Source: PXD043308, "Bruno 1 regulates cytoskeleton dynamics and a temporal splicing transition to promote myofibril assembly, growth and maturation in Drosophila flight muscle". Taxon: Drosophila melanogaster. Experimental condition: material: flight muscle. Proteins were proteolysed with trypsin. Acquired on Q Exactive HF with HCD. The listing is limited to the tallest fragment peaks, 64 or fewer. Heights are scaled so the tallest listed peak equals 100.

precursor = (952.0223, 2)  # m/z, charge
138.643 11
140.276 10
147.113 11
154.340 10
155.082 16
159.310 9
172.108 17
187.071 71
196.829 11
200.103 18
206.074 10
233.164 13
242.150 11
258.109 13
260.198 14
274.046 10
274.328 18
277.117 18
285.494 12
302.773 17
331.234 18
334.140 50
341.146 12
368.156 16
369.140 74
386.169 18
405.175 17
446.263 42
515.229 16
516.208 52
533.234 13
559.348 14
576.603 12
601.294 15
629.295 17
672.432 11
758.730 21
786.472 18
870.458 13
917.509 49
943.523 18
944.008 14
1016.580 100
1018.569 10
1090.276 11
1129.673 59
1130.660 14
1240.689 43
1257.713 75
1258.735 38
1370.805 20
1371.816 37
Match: QAGEFIQIVMNLLDALK
Certainty: very high
Modifications: none; Molecular formula: C86H143N21O25S; Monoisotopic mass: 1902.0285 Da; Explained intensity: 73%; Bonds covered: 14 of 16; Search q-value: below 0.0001; Protein match: Uncharacterized protein, isoform B (Dmel\CG4702, A0A0B4K6G0); Protein's organism: Drosophila melanogaster; Precursor neutral mass: 1902.030 Da; Order not fixed by the main ion series: Q1-A2, G3-E4
Annotation:
ion	m/z
y1+	147.113
a2+	172.108
int(GE)	187.071
b2+	200.103
int(IQ)	242.150
int(AGE)	258.109
y2+	260.198
int(EF)	277.117
y3+	331.234
int(GEF)	334.140
b4-H2O+	368.156
b4-NH3+	369.140
b4+	386.169
int(AGEF)	405.175
y4+	446.263
b5-H2O+	515.229
b5-NH3+	516.208
b5+	533.234
y5+	559.348
b6-NH3+	629.295
y6+	672.432
y7+	786.472
y8+	917.509
precursor-NH3++	943.523
y9+	1016.580
y10+	1129.673
y11-NH3+	1240.689
y11+	1257.713
y12+	1370.805